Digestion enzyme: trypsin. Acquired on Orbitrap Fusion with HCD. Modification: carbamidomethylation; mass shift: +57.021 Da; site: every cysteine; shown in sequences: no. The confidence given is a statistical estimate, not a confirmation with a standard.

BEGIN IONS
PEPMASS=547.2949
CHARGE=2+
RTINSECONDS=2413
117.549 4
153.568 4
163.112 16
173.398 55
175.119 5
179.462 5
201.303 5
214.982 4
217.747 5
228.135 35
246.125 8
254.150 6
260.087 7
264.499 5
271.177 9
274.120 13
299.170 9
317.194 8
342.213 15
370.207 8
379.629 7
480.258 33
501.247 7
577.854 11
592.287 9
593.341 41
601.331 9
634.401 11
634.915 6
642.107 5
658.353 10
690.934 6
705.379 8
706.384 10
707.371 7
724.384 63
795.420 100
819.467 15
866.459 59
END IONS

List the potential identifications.
GGLAAMLYAAR
Probability correct: 99%

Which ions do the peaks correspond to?
175.119 → y1
228.135 → b3
271.177 → a4
299.170 → b4
317.194 → y3
342.213 → a5
370.207 → b5
480.258 → y4
501.247 → b6
593.341 → y5
724.384 → y6
795.420 → y7
866.459 → y8

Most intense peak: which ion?
The identity of the m/z 795.420 peak is y7: the last 7 residues (AMLYAAR), charge 1+.